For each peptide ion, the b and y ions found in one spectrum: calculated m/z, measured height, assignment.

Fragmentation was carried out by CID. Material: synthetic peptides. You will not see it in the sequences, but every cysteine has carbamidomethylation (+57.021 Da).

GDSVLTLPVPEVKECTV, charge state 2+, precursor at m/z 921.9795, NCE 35
260.088: 1 [b3] | 359.156: 4 [b4] |
379.165: 12 [y3] | 472.240: 26 [b5] |
481.237: 3 [y8^2] | 508.207: 5 [y4] |
530.771: 1 [y9^2] | 573.288: 30 [b6] |
579.297: 10 [y10^2] | 635.839: 10 [y11^2] |
636.302: 92 [y5] | 668.380: 255 [b13^2] |
686.363: 204 [y12^2] | 686.372: 204 [b7] |
732.901: 7 [b14^2] | 735.371: 33 [y6] |
783.425: 11 [b8] | 792.439: 8 [y14^2] |
812.916: 101 [b15^2] | 835.955: 10 [y15^2] |
863.440: 124 [b16^2] | 864.413: 157 [y7] |
882.493: 140 [b9] | 893.469: 9 [y16^2] |
961.466: 461 [y8] | 979.546: 4 [b10] |
1060.534: 17 [y9] | 1108.589: 16 [b11] |
1157.587: 1000 [y10] | 1207.657: 56 [b12] |
1270.671: 102 [y11] | 1335.752: 15 [b13] |
1371.719: 81 [y12] | 1464.794: 33 [b14] |
1484.803: 17 [y13] | 1583.871: 1 [y14] |
1624.825: 16 [b15]

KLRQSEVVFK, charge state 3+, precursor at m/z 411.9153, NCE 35
147.113: 119 [y1] | 197.128: 29 [y3^2] |
242.186: 61 [b2] | 263.677: 14 [b4^2] |
294.181: 61 [y2] | 307.193: 9 [b5^2] |
311.184: 9 [y5^2] | 354.700: 86 [y6^2] |
371.714: 65 [b6^2] | 393.250: 242 [y3] |
398.287: 48 [b3] | 418.729: 12 [y7^2] |
421.248: 73 [b7^2] | 470.782: 191 [b8^2] |
492.318: 112 [y4] | 496.780: 162 [y8^2] |
544.317: 322 [b9^2] | 553.322: 1000 [y9^2] |
613.378: 10 [b5] | 621.361: 24 [y5] |
708.393: 27 [y6] | 742.421: 4 [b6] |
841.489: 15 [b7] | 940.557: 6 [b8]

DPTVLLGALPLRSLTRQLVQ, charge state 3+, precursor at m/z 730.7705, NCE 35
213.087: 2 [b2] | 246.145: 15 [y2] |
314.135: 36 [b3] | 322.198: 2 [y5^2] |
359.229: 9 [y3] | 413.203: 62 [b4] |
429.264: 6 [y7^2] | 487.287: 18 [y4] |
526.287: 141 [b5] | 550.830: 21 [y9^2] |
607.372: 24 [y10^2] | 623.880: 31 [b12^2] |
639.371: 325 [b6] | 643.389: 65 [y5] |
655.899: 179 [y11^2] | 667.396: 59 [b13^2] |
696.393: 111 [b7] | 712.441: 626 [y12^2] |
723.938: 3 [b14^2] | 744.436: 74 [y6] |
747.959: 230 [y13^2] | 767.430: 91 [b8] |
774.461: 36 [b15^2] | 776.470: 762 [y14^2] |
833.012: 617 [y15^2] | 852.512: 69 [b16^2] |
857.520: 20 [y7] | 880.514: 143 [b9] |
889.554: 583 [y16^2] | 916.541: 61 [b17^2] |
939.088: 204 [y17^2] | 944.552: 19 [y8] |
973.083: 96 [b18^2] | 977.567: 10 [b10] |
989.612: 191 [y18^2] | 1022.617: 1000 [b19^2] |
1090.651: 17 [b11] | 1100.653: 3 [y9] |
1213.738: 2 [y10] | 1246.752: 16 [b12] |
1333.784: 7 [b13] | 1446.868: 1 [b14] |
1551.933: 1 [y14] | 1877.169: 1 [y17]

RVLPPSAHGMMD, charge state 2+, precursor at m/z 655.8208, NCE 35
256.177: 46 [b2] | 265.085: 53 [y2] |
331.125: 1 [y6^2] | 361.221: 7 [b7^2] |
369.261: 411 [b3] | 396.126: 15 [y3] |
423.168: 21 [y8^2] | 429.751: 172 [b8^2] |
453.147: 19 [y4] | 458.262: 802 [b9^2] |
466.314: 33 [b4] | 523.782: 1000 [b10^2] |
528.236: 30 [y10^2] | 563.366: 29 [b5] |
577.770: 9 [y11^2] | 589.302: 806 [b11^2] |
590.206: 221 [y5] | 650.398: 14 [b6] |
661.243: 4 [y6] | 721.436: 345 [b7] |
748.275: 23 [y7] | 845.328: 61 [y8] |
858.494: 221 [b8] | 915.516: 49 [b9] |
942.381: 619 [y9] | 1046.556: 26 [b10] |
1055.465: 23 [y10] | 1154.533: 14 [y11]

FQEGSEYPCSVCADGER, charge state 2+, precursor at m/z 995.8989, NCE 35
304.162: 1 [y2] | 361.183: 45 [y3] |
405.177: 16 [b3] | 447.193: 1 [y8^2] |
462.198: 5 [b4] | 476.210: 20 [y4] |
527.208: 2 [y9^2] | 547.247: 28 [y5] |
549.230: 13 [b5] | 575.734: 11 [y10^2] |
657.266: 5 [y11^2] | 678.273: 49 [b6] |
707.278: 208 [y6] | 721.787: 2 [y12^2] |
793.814: 6 [y14^2] | 806.346: 80 [y7] |
841.336: 168 [b7] | 858.335: 81 [y15^2] |
893.378: 55 [y8] | 922.365: 8 [y16^2] |
938.389: 8 [b8] | 1053.409: 24 [y9] |
1098.420: 32 [b9] | 1150.462: 1000 [y10] |
1185.452: 17 [b10] | 1284.520: 78 [b11] |
1313.525: 268 [y11] | 1442.568: 46 [y12] |
1444.551: 19 [b12] | 1515.588: 21 [b13] |
1529.599: 24 [y13] | 1586.621: 54 [y14] |
1630.615: 49 [b14] | 1687.636: 2 [b15] |
1715.664: 35 [y15] | 1816.679: 16 [b16]

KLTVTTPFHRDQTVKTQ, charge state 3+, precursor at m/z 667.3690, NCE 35
238.147: 4 [y4^2] | 242.186: 47 [b2] |
248.124: 55 [y2] | 272.179: 4 [b5^2] |
343.234: 17 [b3] | 371.229: 9 [b7^2] |
376.219: 61 [y3] | 410.214: 16 [y7^2] |
442.302: 42 [b4] | 475.287: 28 [y4] |
488.265: 27 [y8^2] | 513.293: 20 [b9^2] |
543.350: 69 [b5] | 556.794: 50 [y9^2] |
576.335: 133 [y5] | 591.343: 50 [b10^2] |
630.328: 71 [y10^2] | 644.398: 119 [b6] |
648.857: 138 [b11^2] | 678.855: 156 [y11^2] |
704.394: 54 [y6] | 712.886: 25 [b12^2] |
729.378: 146 [y12^2] | 741.451: 42 [b7] |
763.410: 79 [b13^2] | 779.902: 432 [y13^2] |
812.944: 234 [b14^2] | 819.421: 62 [y7] |
829.436: 237 [y14^2] | 876.991: 469 [b15^2] |
879.960: 1000 [y15^2] | 888.519: 24 [b8] |
927.515: 432 [b16^2] | 936.502: 654 [y16^2] |
975.522: 19 [y8] | 1025.578: 14 [b9] |
1112.581: 27 [y9] | 1181.679: 3 [b10] |
1296.706: 5 [b11] | 1356.702: 10 [y11] |
1424.765: 1 [b12] | 1457.750: 1 [y12] |
1558.797: 1 [y13] | 1624.881: 1 [b14]

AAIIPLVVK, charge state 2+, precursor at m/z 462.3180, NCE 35
143.081: 53 [b2] | 147.113: 7 [y1] |
246.181: 33 [y2] | 256.166: 306 [b3] |
278.197: 13 [y5^2] | 334.739: 9 [y6^2] |
345.250: 13 [y3] | 369.250: 408 [b4] |
391.281: 562 [y7^2] | 426.799: 40 [y8^2] |
466.302: 1 [b5] | 555.386: 1000 [y5] |
579.386: 11 [b6] | 668.471: 500 [y6] |
678.455: 33 [b7] | 777.523: 21 [b8] |
781.555: 377 [y7] | 852.592: 2 [y8]

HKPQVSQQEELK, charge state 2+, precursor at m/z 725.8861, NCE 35
260.197: 14 [y2] | 266.161: 152 [b2] |
363.214: 2 [b3] | 387.703: 1 [y6^2] |
389.239: 8 [y3] | 403.219: 5 [b7^2] |
491.272: 6 [b4] | 518.282: 4 [y4] |
531.770: 4 [b9^2] | 590.341: 28 [b5] |
593.309: 34 [y10^2] | 596.291: 19 [b10^2] |
646.341: 6 [y5] | 652.833: 49 [b11^2] |
657.357: 143 [y11^2] | 677.373: 16 [b6] |
774.399: 9 [y6] | 805.432: 8 [b7] |
861.431: 50 [y7] | 933.490: 3 [b8] |
960.500: 20 [y8] | 1062.533: 9 [b9] |
1088.558: 8 [y9] | 1185.611: 1000 [y10] |
1191.575: 31 [b10] | 1304.659: 10 [b11] |
1313.706: 4 [y11]

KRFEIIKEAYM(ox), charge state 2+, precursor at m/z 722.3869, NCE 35
285.203: 11 [b2] | 329.117: 83 [y2] |
329.149: 83 [y5^2] | 385.691: 9 [y6^2] |
394.245: 21 [b6^2] | 400.154: 26 [y3] |
432.272: 28 [b3] | 442.233: 61 [y7^2] |
458.292: 57 [b7^2] | 522.814: 93 [b8^2] |
529.196: 89 [y4] | 558.332: 102 [b9^2] |
561.314: 75 [b4] | 580.289: 24 [y9^2] |
639.864: 731 [b10^2] | 657.291: 168 [y5] |
658.339: 1000 [y10^2] | 674.398: 115 [b5] |
770.375: 58 [y6] | 787.482: 207 [b6] |
883.459: 54 [y7] | 915.577: 198 [b7] |
1012.502: 1 [y8] | 1044.620: 115 [b8] |
1115.657: 137 [b9] | 1159.570: 19 [y9] |
1278.720: 51 [b10]

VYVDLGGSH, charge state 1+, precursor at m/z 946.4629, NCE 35
300.130: 120 [y3] | 357.152: 524 [y4] |
362.207: 15 [b3] | 470.236: 1000 [y5] |
477.234: 77 [b4] | 585.263: 819 [y6] |
590.318: 96 [b5] | 647.340: 74 [b6] |
684.331: 602 [y7] | 704.361: 210 [b7] |
791.393: 602 [b8] | 847.394: 118 [y8]

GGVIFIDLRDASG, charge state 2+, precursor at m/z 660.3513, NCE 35
214.119: 21 [b3] | 234.108: 5 [y3] |
327.203: 47 [b4] | 349.135: 19 [y4] |
367.177: 1 [y7^2] | 474.271: 89 [b5] |
486.287: 7 [b9^2] | 497.254: 3 [y9^2] |
505.237: 113 [y5] | 543.801: 59 [b10^2] |
553.796: 49 [y10^2] | 579.319: 445 [b11^2] |
587.355: 170 [b6] | 603.330: 13 [y11^2] |
618.321: 67 [y6] | 622.835: 1000 [b12^2] |
631.841: 28 [y12^2] | 702.382: 46 [b7] |
733.348: 220 [y7] | 815.466: 92 [b8] |
846.432: 168 [y8] | 971.567: 121 [b9] |
993.500: 219 [y9] | 1086.594: 34 [b10] |
1106.584: 28 [y10] | 1157.631: 223 [b11] |
1205.652: 1 [y11]